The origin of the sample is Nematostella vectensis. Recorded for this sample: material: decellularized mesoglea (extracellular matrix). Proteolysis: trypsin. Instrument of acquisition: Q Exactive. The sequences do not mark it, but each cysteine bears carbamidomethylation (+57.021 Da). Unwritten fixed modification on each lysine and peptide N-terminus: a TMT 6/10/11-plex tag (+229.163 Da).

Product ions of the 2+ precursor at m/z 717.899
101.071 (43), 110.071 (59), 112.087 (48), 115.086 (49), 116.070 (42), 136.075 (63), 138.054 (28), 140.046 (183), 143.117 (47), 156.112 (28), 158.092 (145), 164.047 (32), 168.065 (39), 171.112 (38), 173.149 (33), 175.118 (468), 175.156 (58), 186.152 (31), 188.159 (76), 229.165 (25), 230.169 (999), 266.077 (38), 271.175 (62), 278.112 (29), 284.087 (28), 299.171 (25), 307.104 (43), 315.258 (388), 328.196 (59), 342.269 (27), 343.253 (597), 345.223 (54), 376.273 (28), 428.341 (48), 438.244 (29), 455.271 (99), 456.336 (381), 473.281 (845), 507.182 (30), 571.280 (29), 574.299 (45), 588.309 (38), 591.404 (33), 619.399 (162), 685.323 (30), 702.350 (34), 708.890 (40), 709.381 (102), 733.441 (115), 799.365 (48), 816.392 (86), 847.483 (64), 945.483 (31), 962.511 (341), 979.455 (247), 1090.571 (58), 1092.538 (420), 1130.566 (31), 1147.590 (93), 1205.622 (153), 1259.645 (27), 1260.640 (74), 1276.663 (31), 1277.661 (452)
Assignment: IIYNNDQGLR
P(correct): 99%
PTMs: only the fixed ones; Molecular formula: C60[13C]4H104N17[15N]O19; Share of listed intensity explained: 80%; Bond coverage: 9 of 9; Organism: Nematostella vectensis
Peak annotations:
101.071 43 immonium Q
110.071 59 unassigned
112.087 48 immonium R-NH3
115.086 49 unassigned
116.070 42 unassigned
136.075 63 immonium Y
138.054 28 unassigned
140.046 183 unassigned
143.117 47 internal GL-CO
156.112 28 unassigned
158.092 145 y1-NH3
164.047 32 unassigned
168.065 39 unassigned
171.112 38 internal GL
173.149 33 unassigned
175.118 468 y1
175.156 58 unassigned
186.152 31 unassigned
188.159 76 unassigned
229.165 25 unassigned
230.169 999 whole tag
266.077 38 unassigned
271.175 62 y2-NH3
278.112 29 internal YN
284.087 28 unassigned
299.171 25 internal QGL
307.104 43 unassigned
315.258 388 a1
328.196 59 y3-NH3
342.269 27 unassigned
343.253 597 b1
345.223 54 y3
376.273 28 unassigned
428.341 48 a2
438.244 29 unassigned
455.271 99 y4-H2O
456.336 381 b2
473.281 845 y4
507.182 30 internal YNND
571.280 29 y5-NH3
574.299 45 unassigned
588.309 38 y5
591.404 33 a3
619.399 162 b3
685.323 30 y6-NH3
702.350 34 y6
708.890 40 parent-H2O++
709.381 102 parent-NH3++
733.441 115 b4
799.365 48 y7-NH3
816.392 86 y7
847.483 64 b5
945.483 31 b6-NH3
962.511 341 b6
979.455 247 y8
1090.571 58 b7
1092.538 420 y9
1130.566 31 b8-NH3
1147.590 93 b8
1205.622 153 unassigned
1259.645 27 unassigned
1260.640 74 unassigned
1276.663 31 unassigned
1277.661 452 unassigned